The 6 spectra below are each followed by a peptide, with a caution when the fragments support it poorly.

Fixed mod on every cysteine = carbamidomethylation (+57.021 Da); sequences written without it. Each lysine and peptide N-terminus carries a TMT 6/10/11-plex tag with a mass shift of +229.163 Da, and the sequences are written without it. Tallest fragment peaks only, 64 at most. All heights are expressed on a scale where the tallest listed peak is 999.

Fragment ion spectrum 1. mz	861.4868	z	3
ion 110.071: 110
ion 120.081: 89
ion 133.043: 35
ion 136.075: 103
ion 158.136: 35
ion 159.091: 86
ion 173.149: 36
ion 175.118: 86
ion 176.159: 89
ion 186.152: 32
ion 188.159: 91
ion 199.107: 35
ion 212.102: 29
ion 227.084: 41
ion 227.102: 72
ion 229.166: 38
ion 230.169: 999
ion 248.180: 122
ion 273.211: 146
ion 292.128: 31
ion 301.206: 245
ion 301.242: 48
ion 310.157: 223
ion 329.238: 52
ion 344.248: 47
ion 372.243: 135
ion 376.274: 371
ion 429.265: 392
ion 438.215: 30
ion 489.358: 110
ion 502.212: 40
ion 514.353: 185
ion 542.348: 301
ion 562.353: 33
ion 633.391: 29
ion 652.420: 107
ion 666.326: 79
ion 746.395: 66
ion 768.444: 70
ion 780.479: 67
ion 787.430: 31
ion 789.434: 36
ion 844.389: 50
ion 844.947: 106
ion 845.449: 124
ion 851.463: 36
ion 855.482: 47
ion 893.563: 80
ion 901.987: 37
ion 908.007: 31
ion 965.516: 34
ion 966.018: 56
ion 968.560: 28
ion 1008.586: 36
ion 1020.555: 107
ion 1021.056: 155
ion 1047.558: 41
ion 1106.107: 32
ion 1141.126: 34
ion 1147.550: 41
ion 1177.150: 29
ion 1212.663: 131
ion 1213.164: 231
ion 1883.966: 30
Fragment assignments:
m/z 376.274: y1 +K
m/z 489.358: y2 +L
m/z 652.420: y3 +Y
m/z 780.479: y4 +Q
m/z 893.563: y5 +I
m/z 1008.586: y6 +D
m/z 301.206: b1 +A
m/z 372.243: b2 +A
m/z 429.265: b3 +G
m/z 542.348: b4 +L
m/z 768.444: b6 +PE
m/z 968.560: b8 +LS
m/z 273.211: a1
m/z 344.248: a2
m/z 514.353: a4
m/z 133.043: Imm-C(cam)
m/z 136.075: Imm-Y
m/z 230.169: tag ion
ID: AAGLPELSCSKDIQYLK at M+2 (0.95)
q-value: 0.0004

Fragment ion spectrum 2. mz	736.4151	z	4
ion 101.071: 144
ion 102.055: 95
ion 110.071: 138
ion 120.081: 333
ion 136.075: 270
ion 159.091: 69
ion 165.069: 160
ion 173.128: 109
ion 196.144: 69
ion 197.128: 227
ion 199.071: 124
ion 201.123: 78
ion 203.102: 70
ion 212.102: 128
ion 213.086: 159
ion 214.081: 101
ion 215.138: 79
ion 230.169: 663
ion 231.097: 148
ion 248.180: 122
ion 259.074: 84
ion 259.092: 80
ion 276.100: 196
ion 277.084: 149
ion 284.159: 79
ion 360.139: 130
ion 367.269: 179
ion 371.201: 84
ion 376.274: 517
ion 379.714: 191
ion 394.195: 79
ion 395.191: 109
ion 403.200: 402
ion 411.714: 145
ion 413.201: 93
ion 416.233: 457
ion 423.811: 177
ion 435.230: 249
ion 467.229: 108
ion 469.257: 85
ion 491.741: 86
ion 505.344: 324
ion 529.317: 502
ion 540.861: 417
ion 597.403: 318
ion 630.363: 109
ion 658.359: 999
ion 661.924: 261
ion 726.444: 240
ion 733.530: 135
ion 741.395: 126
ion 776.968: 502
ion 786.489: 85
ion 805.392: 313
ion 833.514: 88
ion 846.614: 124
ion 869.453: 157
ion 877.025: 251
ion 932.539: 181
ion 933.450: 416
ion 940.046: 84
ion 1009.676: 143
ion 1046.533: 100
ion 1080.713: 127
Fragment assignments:
m/z 376.274: y1 +K
m/z 733.530: y2 +K
m/z 367.269: y2(2+)
m/z 846.614: y3 +L
m/z 423.811: y3(2+)
m/z 1009.676: y4 +Y
m/z 505.344: y4(2+)
m/z 1080.713: y5 +A
m/z 540.861: y5(2+)
m/z 597.403: y6(2+) +L
m/z 661.924: y7(2+) +E
m/z 726.444: y8(2+) +E
m/z 805.392: b5
m/z 933.450: b6 +Q
m/z 1046.533: b7 +I
m/z 101.071: Imm-Q
m/z 102.055: Imm-E
m/z 136.075: Imm-Y
m/z 230.169: tag ion
ID: SDLEMQIESLNEELAYLKK at M+2 (0.85) or SDLEMQIESLN[Deamidated]EELAYLKK at M+1 (0.05)
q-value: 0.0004

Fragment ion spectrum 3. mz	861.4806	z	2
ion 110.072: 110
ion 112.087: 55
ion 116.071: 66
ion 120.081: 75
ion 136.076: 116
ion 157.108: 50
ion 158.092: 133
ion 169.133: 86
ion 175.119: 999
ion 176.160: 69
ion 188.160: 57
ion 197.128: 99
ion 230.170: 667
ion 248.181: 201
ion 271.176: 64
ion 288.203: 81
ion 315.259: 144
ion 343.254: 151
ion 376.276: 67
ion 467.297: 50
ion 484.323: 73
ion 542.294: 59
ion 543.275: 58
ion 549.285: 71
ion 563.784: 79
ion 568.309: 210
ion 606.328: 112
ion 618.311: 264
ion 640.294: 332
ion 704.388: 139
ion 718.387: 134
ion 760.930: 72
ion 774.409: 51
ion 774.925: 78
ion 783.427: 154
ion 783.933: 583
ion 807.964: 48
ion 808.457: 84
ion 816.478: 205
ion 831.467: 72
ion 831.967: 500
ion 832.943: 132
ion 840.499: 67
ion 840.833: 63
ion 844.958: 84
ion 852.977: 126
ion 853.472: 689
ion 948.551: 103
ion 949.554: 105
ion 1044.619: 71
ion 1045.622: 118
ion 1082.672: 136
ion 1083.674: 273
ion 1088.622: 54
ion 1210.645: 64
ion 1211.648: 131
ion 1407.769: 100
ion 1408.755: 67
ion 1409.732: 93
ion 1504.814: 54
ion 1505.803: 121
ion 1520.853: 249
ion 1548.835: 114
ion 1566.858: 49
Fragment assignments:
m/z 175.119: y1 +R
m/z 288.203: y2 +L
m/z 484.323: y4 +PV
m/z 1082.672: y9
m/z 343.254: b1 +L
m/z 640.294: b3 +CD[Cation:Na]
m/z 157.108: y1-18
m/z 158.092: y1-17
m/z 271.176: y2-17
m/z 467.297: y4-17
m/z 315.259: a1
m/z 852.977: parent-17(2+)
m/z 112.087: Imm-R-17
m/z 120.081: Imm-F
m/z 230.170: tag ion
ID: LCDIQPFLPVLR plus a sodium ion in place of a proton (+21.982 Da), site not determined (0.40)

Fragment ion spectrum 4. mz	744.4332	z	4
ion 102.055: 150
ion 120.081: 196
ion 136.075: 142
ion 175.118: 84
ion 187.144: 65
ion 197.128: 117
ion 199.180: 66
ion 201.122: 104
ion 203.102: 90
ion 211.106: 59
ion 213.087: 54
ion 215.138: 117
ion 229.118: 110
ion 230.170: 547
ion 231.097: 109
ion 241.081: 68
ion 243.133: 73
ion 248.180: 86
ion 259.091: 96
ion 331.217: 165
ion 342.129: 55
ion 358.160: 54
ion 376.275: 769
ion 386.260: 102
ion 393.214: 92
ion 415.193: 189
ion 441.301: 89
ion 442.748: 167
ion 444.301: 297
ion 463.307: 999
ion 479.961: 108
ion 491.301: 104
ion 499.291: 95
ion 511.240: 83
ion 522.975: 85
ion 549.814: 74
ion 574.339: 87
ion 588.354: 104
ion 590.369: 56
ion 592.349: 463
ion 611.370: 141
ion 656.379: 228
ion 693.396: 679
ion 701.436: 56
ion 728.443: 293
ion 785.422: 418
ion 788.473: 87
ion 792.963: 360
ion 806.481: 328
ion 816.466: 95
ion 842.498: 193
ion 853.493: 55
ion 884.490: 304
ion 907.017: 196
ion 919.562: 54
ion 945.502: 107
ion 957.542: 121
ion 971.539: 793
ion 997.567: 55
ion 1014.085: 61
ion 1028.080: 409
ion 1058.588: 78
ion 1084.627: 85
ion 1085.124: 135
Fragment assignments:
m/z 376.275: y1 +K
m/z 463.307: y2 +S
m/z 592.349: y3 +E
m/z 693.396: y4 +T
m/z 806.481: y5 +L
m/z 919.562: y6 +I
m/z 331.217: b1 +T
m/z 444.301: b2 +L
m/z 656.379: b4 +PD
m/z 785.422: b5 +E
m/z 884.490: b6 +V
m/z 997.567: b7 +L
m/z 728.443: b9(2+) +TK
m/z 792.963: b10(2+) +E
m/z 842.498: b11(2+) +V
m/z 907.017: b12(2+) +E
m/z 971.539: b13(2+) +E
m/z 1028.080: b14(2+) +L
m/z 1084.627: b15(2+) +I
m/z 574.339: y3-18
m/z 788.473: y5-18
m/z 187.144: int. LT-28
m/z 197.128: int. LT-18
m/z 201.122: int. EV-28
m/z 203.102: int. TE-28
m/z 211.106: int. EV-18
m/z 213.087: int. PD
m/z 215.138: int. LT
m/z 229.118: int. EV
m/z 231.097: int. TE
m/z 241.081: int. EE-18
m/z 243.133: int. EL
m/z 259.091: int. EE
m/z 342.129: int. PDE
m/z 358.160: int. EVE
m/z 588.354: int. TKE
m/z 701.436: int. LTKE
m/z 102.055: Imm-E
m/z 230.170: tag ion
m/z 1085.124: b15(2+) isotope
ID: TLPDEVLTKEVEELILTESK at M+1 (0.99)
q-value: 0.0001

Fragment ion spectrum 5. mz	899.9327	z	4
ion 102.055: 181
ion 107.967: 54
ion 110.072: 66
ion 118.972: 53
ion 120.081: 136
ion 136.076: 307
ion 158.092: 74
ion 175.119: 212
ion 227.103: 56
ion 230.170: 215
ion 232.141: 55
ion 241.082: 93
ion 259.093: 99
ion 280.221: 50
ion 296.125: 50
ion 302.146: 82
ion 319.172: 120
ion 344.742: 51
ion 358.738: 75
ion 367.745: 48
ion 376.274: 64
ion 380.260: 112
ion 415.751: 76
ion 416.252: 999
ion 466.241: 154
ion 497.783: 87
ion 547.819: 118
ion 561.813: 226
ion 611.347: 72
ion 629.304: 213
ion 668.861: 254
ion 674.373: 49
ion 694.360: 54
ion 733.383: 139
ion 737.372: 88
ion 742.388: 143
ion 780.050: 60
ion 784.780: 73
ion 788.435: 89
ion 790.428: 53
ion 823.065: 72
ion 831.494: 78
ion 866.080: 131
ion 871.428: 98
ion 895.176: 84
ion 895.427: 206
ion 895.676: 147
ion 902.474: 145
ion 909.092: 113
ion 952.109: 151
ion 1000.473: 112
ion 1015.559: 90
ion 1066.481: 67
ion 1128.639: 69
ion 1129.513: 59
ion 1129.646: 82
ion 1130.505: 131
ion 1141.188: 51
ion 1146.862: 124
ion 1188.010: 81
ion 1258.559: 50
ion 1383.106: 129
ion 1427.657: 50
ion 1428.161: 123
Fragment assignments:
m/z 175.119: y1 +R
m/z 232.141: y2 +G
m/z 319.172: y3 +S
m/z 466.241: y4 +F
m/z 629.304: y5 +Y
m/z 742.388: y6 +I
m/z 871.428: y7 +E
m/z 1000.473: y8 +E
m/z 1129.513: y9 +E
m/z 1258.559: y10 +E
m/z 1130.505: y18(2+)
m/z 1188.010: y19(2+) +D
m/z 1383.106: y22(2+) +YQV
m/z 358.738: b2(2+) +KE
m/z 831.494: b3 +D
m/z 416.252: b3(2+)
m/z 497.783: b4(2+) +Y
m/z 561.813: b5(2+) +Q
m/z 611.347: b6(2+) +V
m/z 668.861: b7(2+) +D
m/z 733.383: b8(2+) +E
m/z 780.050: b15(3+)
m/z 823.065: b16(3+) +E
m/z 866.080: b17(3+) +E
m/z 909.092: b18(3+) +E
m/z 1427.657: b19(2+) +E
m/z 952.109: b19(3+)
m/z 158.092: y1-17
m/z 302.146: y3-17
m/z 895.176: parent-18(4+)
m/z 895.427: parent-17(4+)
m/z 241.082: int. EE-18
m/z 259.093: int. EE
m/z 102.055: Imm-E
m/z 120.081: Imm-F
m/z 136.076: Imm-Y
m/z 230.170: tag ion
m/z 895.676: parent-17(4+) isotope
m/z 1428.161: b19(2+) isotope
ID: KEDYQVDELSREEEEEEEEIYFSGR at M+1 (0.99)
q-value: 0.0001

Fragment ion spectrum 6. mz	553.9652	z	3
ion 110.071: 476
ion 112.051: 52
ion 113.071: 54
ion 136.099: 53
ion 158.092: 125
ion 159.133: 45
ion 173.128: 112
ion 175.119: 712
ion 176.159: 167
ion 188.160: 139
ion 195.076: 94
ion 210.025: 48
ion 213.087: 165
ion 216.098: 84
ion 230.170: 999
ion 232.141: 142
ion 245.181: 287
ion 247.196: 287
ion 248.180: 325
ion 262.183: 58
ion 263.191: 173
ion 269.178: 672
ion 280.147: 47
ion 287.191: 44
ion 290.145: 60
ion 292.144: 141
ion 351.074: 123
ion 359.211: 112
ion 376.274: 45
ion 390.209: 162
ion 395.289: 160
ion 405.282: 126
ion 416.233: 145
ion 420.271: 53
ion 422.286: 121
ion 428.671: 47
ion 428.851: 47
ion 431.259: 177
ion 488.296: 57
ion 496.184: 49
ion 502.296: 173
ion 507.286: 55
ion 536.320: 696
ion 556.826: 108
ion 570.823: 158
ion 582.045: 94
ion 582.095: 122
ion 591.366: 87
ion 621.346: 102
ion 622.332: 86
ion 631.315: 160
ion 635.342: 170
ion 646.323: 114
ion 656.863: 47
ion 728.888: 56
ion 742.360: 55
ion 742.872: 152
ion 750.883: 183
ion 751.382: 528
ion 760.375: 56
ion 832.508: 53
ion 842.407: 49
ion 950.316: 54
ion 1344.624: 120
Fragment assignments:
m/z 175.119: y1 +R
m/z 390.209: y3 +SQ
m/z 507.286: y6(2+) +KHE
m/z 622.332: y8(2+) +TE
m/z 287.191: b1 +G
m/z 416.233: b2 +E
m/z 646.323: b4 +TE
m/z 502.296: b5(2+) +K
m/z 570.823: b6(2+) +H
m/z 635.342: b7(2+) +E
m/z 158.092: y1-17
m/z 110.071: Imm-H
m/z 230.170: tag ion
ID: GETEKHESQR at M+1 (0.99)
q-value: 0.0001

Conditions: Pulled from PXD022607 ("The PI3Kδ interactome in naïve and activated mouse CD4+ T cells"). Organism: Mus musculus. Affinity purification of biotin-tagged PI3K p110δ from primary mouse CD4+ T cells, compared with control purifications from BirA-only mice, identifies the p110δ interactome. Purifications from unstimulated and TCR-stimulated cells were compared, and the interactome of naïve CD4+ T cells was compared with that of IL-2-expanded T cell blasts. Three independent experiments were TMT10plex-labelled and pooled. Recorded for this sample: material: CD4+ T cell blasts; extract: streptavidin affinity purification; mixed: p110δ-AviTag vs control pull-down, unstimulated vs TCR-stimulated. Protein cleavage by trypsin. Tandem mass spectra were obtained on Q Exactive Plus by means of HCD fragmentation.